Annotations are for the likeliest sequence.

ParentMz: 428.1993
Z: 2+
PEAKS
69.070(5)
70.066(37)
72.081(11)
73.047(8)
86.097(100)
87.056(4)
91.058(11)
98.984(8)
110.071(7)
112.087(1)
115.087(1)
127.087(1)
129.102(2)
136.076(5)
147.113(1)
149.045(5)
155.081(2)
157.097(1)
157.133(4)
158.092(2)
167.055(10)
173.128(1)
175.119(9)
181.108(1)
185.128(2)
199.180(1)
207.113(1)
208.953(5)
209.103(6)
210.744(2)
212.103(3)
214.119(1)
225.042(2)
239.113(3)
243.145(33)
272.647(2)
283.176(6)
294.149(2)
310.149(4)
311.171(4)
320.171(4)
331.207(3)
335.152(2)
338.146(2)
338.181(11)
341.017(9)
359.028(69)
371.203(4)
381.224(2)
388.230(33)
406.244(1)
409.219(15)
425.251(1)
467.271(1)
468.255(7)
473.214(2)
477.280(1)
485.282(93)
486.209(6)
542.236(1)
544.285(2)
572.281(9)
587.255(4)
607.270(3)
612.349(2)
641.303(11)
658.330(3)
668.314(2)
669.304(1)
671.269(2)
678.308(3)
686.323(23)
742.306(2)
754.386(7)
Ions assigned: {"86.097": "immonium L/I", "129.102": "y1-H2O", "147.113": "y1", "157.133": "a2", "185.128": "b2", "294.149": "y2", "607.270": "y5-CH4SO", "671.269": "y5", "678.308": "y6-CH4SO", "742.306": "y6"}
Best match: LADFDM[+15.9949]K
Match probability: 0.95
Lower-ranked matches: none
Chemical formula: C37H58N8O13S; Theoretical neutral mass: 854.3844 Da; Precursor error: -0.4 ppm; Intensity explained: 18%; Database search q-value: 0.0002; Protein's organism: Nitrososphaera viennensis; Neutral mass: 854.384 Da; Order not shown by the fragments: D3-D5

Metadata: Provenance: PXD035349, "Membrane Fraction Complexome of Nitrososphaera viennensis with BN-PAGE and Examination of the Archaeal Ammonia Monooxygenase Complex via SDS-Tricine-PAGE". The sample analysed here came from Nitrososphaera viennensis EN76. Membrane fractions were isolated by ultracentrifugation, solubilised with DDM and separated by 3-12% BN-PAGE or 15% SDS-Tricine-PAGE. Gel bands were reduced, alkylated and digested with trypsin, chymotrypsin or GluC, then desalted on C18 StageTips. Analysis by nanoLC-MS/MS on a Q Exactive HF-X with HCD. Conditions of this sample: strain: EN76; material: membrane fraction; medium: freshwater medium with ammonium chloride and pyruvate; setting: continuous bioreactor culture; extract: n-dodecyl-beta-D-maltoside solubilised membrane proteins, gel bands. Digest: trypsin. Note that fragments of known charge are reported as if singly charged.